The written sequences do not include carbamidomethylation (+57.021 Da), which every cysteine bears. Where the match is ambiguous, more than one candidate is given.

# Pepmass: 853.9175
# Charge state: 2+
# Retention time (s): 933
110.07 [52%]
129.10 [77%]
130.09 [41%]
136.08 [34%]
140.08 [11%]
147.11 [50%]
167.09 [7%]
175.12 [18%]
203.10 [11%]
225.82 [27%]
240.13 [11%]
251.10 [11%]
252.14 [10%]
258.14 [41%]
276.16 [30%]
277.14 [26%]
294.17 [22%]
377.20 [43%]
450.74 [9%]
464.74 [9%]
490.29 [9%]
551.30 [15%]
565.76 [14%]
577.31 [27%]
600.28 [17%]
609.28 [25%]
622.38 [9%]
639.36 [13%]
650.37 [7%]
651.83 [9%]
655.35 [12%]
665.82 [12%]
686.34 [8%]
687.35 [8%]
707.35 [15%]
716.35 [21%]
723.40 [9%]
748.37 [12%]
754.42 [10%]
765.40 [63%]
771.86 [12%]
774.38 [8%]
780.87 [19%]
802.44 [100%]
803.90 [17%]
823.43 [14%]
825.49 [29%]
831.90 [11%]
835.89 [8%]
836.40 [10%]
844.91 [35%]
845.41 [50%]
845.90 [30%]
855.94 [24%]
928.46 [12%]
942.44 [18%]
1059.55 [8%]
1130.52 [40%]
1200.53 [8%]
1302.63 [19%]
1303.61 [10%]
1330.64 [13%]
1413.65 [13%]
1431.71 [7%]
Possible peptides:
1) HRKEVDYSDSLTEK - 99%
Formula: C72H115N21O27
Matched intensity: 67%
Protein match: SWI/SNF-related matrix-associated actin-dependent regulator of chromatin subfamily A member 4 (SMARCA4, P51532)
Position in protein: 1373-1386
Organism: Homo sapiens
Peak assignments: {"129.10": "y1-H2O", "765.40": "b6", "110.07": "imm H", "147.11": "y1", "845.41": "precursor-NH3++", "377.20": "y3", "130.09": "y1-NH3", "258.14": "y2-H2O", "1130.52": "b9", "844.91": "precursor-H2O++", "136.08": "imm Y", "276.16": "y2", "577.31": "y5", "277.14": "b2-NH3", "609.28": "b10++", "294.17": "b2", "716.35": "b12++", "1302.63": "a11", "780.87": "b13++", "942.44": "y8", "600.28": "b10-H2O++", "551.30": "b4", "707.35": "y12++", "565.76": "b9++", "1413.65": "y12", "1330.64": "b11", "665.82": "b11++", "928.46": "b7", "771.86": "b13-H2O++", "748.37": "b6-NH3", "251.10": "YS internal", "464.74": "b7++", "622.38": "a5", "490.29": "y4", "1200.53": "b10-NH3", "650.37": "b5"}

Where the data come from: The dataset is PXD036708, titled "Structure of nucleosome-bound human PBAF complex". Organism: Homo sapiens. Experimental condition: strain: Expi293F; material: purified recombinant PBAF complex bound to acetylated nucleosome; treatment: DSS cross-linking with ADP-BeF3. Peptides were generated by digestion with trypsin. For these measurements the instrument was Q Exactive and fragmentation was done by HCD.